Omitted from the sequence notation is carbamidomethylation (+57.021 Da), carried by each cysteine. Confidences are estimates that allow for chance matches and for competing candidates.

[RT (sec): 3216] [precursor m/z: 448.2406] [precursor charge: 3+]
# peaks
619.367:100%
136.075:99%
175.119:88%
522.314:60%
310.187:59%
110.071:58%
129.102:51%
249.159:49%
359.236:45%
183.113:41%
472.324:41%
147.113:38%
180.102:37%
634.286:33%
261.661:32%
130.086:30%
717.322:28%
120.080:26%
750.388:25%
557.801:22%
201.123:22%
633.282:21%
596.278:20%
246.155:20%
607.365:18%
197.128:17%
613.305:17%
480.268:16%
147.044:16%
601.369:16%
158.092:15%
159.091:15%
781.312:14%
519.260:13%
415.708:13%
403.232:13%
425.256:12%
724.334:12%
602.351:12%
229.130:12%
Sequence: EVDRNQELLAR (firm, 99%)
Theoretical neutral mass: 1341.7001 Da
Error: -0.1 ppm
Explained intensity: 24%
Protein: Mitotic spindle assembly checkpoint protein MAD1 (Mad1l1, Q9WTX8)
Residues: 99-109
Observed mass: 1341.700 Da
Order not fixed by the main ion series: E1-V2, D3-Q6
What each peak is: y1 +R 175.12 | y2 +A 246.16 | y3 +L 359.24 | y4 +L 472.32 | y5 +E 601.37 | y9²⁺ 557.80 | y1-NH3 158.09 | y2-NH3 229.13 | b5-H2O 596.28 | b6-H2O 724.33 | a2 201.12

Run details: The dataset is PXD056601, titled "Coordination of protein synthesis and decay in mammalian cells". Taxonomy: Mus musculus. Digestion: trypsin. The fragmentation method was HCD, and the measurements were made on Orbitrap Exploris 480.